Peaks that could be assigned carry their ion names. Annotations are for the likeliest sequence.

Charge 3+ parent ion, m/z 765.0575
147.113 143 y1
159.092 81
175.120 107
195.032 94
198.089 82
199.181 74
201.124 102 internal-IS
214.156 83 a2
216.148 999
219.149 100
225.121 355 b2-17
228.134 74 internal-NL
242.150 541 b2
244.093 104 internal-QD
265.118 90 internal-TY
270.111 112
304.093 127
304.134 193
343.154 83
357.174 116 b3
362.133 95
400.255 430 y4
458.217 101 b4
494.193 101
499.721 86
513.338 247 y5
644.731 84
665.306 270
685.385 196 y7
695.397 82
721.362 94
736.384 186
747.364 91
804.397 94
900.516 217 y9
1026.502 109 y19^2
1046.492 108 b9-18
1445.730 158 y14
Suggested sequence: LQDTYNLDTDTISKGDLPGVK
Reliability: highly likely, 90%
PTMs: none
Molecular formula: C99H161N25O37
Calculated mass: 2292.1485 Da
Error: +0.9 ppm
Intensity explained: 50%
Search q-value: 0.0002
Observed mass: 2292.151 Da
Residues whose order the peaks leave open: L1-Q2, Y5-L7, D8-I12, S13-K14, G15-D16, P18-V20

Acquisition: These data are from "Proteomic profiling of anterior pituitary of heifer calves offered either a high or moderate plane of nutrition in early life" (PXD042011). Sample origin: Bos taurus. Sample conditions: material: anterior pituitary; time: 21 weeks of age. The digest was prepared with trypsin. The fragmentation method was HCD, and the measurements were made on Q Exactive HF.